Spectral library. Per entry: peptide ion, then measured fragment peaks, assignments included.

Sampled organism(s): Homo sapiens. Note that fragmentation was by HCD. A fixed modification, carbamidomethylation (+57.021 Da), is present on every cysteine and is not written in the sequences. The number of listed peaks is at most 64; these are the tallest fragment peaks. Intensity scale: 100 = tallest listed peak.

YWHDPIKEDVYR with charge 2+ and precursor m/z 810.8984
112.088 2 "Imm-R-NH3",
129.103 3,
136.076 12 "Imm-Y",
141.576 2,
147.113 2,
156.826 2,
159.092 2 "Imm-W",
175.119 7 "y1",
180.746 2,
181.108 3,
191.082 6,
193.490 2,
227.648 2,
228.477 2,
232.820 2,
253.093 53 "internal HD",
254.152 2,
270.527 3,
274.873 3,
322.156 7 "a2",
324.231 3,
358.149 5,
437.251 17 "y3",
439.173 4 "internal WHD",
487.209 28 "b3",
552.276 7 "y4",
599.376 18,
602.234 34 "b4",
636.323 63 "y10²⁺",
729.363 6 "y11²⁺",
729.868 11,
731.091 4,
749.640 4,
776.904 4,
793.375 5,
813.369 6,
1019.553 100 "y8",
1117.565 6,
1134.583 36 "y9",
1271.635 7 "y10",
1523.800 4
ID confidence: 0.99

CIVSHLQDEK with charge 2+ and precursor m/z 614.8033
86.096 4 "Imm-L/I",
93.397 2,
110.071 5 "Imm-H",
120.364 2,
120.373 3,
122.793 3,
129.102 13 "y1-H2O",
130.086 10 "y1-NH3",
133.043 2 "a1",
147.112 12 "y1",
155.080 3,
155.117 3,
161.037 3,
171.076 3,
183.112 5,
201.105 5,
210.026 3,
225.098 5 "internal SH",
229.100 5,
246.127 100 "a2",
258.145 18 "y2-H2O",
274.121 27 "b2",
276.155 22 "y2",
324.165 4 "internal VSH",
338.182 3 "internal SHL",
357.071 3,
359.065 4,
361.183 4,
373.189 5 "b3",
391.179 3 "y3",
403.217 3,
414.870 3,
436.690 6,
469.880 2,
494.238 3,
502.217 3 "y4-NH3",
514.204 3,
519.235 4 "y4",
581.264 5,
597.282 4 "b5",
606.289 6 "precursor-NH3²⁺",
632.319 9 "y5",
680.331 5,
710.357 3 "b6",
769.376 6 "y6",
775.319 12,
798.343 4,
810.368 3,
838.406 4 "y7-H2O",
856.415 25 "y7",
857.407 10,
858.396 4,
953.445 4 "b8",
954.458 4,
955.483 37 "y8"
ID confidence: 0.99